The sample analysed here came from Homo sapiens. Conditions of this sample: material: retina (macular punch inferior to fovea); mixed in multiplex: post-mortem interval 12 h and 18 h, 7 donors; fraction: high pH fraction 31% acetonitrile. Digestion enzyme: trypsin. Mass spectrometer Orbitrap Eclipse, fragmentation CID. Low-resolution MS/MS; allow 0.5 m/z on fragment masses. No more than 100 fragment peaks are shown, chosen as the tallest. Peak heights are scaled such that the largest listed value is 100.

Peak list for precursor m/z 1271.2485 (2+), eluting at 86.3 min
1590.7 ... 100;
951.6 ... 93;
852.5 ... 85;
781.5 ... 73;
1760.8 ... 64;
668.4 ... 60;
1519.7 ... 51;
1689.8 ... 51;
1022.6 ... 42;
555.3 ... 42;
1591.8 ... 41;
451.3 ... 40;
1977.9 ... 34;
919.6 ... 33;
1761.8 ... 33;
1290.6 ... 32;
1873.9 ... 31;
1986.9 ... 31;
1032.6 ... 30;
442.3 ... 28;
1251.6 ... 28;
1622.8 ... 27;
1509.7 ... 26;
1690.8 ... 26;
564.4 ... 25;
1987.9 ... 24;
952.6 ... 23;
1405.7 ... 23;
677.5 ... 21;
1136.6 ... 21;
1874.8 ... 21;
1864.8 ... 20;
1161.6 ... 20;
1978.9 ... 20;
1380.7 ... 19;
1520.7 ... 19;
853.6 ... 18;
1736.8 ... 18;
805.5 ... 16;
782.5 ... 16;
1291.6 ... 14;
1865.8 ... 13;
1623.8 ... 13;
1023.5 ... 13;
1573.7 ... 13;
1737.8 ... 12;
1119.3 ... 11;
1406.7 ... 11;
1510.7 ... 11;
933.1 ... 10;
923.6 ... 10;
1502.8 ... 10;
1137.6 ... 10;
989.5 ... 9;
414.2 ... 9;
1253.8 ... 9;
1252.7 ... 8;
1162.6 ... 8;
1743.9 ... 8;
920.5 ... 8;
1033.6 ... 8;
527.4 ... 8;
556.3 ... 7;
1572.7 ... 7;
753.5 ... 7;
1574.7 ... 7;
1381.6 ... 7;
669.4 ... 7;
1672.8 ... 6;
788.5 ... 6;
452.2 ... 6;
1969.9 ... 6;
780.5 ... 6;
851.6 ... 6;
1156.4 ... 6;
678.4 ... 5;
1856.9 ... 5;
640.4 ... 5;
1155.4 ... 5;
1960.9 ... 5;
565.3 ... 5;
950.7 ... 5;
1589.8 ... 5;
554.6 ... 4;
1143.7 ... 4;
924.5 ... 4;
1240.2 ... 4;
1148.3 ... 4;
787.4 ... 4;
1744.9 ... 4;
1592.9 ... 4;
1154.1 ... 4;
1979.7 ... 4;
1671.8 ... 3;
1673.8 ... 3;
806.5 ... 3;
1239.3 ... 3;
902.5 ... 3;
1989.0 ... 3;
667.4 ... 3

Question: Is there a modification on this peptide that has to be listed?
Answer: Yes, modified as follows: a TMTpro tag on the N-terminus and a TMTpro tag on K17.

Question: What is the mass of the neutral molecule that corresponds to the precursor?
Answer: 2540.482 Da, obtained as 2 × (m/z − 1.00728).

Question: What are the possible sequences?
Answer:
1) [+304.2071]-HILLAVANDEELNQLLK[+304.2071], probability 0.99

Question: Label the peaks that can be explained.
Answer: 1590.7 y11 | 951.6 b6 | 852.5 b5 | 781.5 b4 | 1760.8 y13 | 668.4 b3 | 1519.7 y10 | 1689.8 y12 | 1022.6 b7 | 555.3 b2 | 1591.8 y11 isotope | 451.3 y1 | 1977.9 b15 | 919.6 y5 | 1761.8 y13 isotope | 1290.6 y8 | 1873.9 y14 | 1986.9 y15 | 1032.6 y6 | 442.3 b1 | 1251.6 b9 | 1622.8 b12 | 1509.7 b11 | 1690.8 y12 isotope | 564.4 y2 | 1987.9 y15 isotope | 952.6 b6 isotope | 1405.7 y9 | 677.5 y3 | 1136.6 b8 | 1874.8 y14 isotope | 1864.8 b14 | 1161.6 y7 | 1978.9 b15 isotope | 1380.7 b10 | 1520.7 y10 isotope | 853.6 b5 isotope | 1736.8 b13 | 805.5 y4 | 782.5 b4 isotope | 1291.6 y8 isotope | 1865.8 b14 isotope | 1623.8 b12 isotope | 1023.5 b7 isotope | 1573.7 y11-NH3 | 1737.8 b13 isotope | 1406.7 y9 isotope | 1510.7 b11 isotope | 933.1 b14²⁺ | 923.6 a6 | 1502.8 y10-NH3 | 1137.6 b8 isotope | 989.5 b15²⁺ | 414.2 a1 | 1252.7 b9 isotope | 1162.6 y7 isotope | 1743.9 y13-NH3 | 920.5 y5 isotope | 1033.6 y6 isotope | 527.4 a2 | 556.3 b2 isotope | 1572.7 y11-H2O | 753.5 a4 | 1574.7 y11-NH3 isotope | 1381.6 b10 isotope | 669.4 b3 isotope | 1672.8 y12-NH3 | 788.5 y4-NH3 | 452.2 y1 isotope | 678.4 y3 isotope | 1856.9 y14-NH3 | 640.4 a3 | 1960.9 b15-NH3 | 565.3 y2 isotope | 1143.7 y7-H2O | 787.4 y4-H2O | 1744.9 y13-NH3 isotope | 1671.8 y12-H2O | 1673.8 y12-NH3 isotope | 806.5 y4 isotope | 902.5 y5-NH3

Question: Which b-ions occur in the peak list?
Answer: b1, b2, b3, b4, b5, b6, b7, b8, b9, b10, b11, b12, b13, b14 and b15.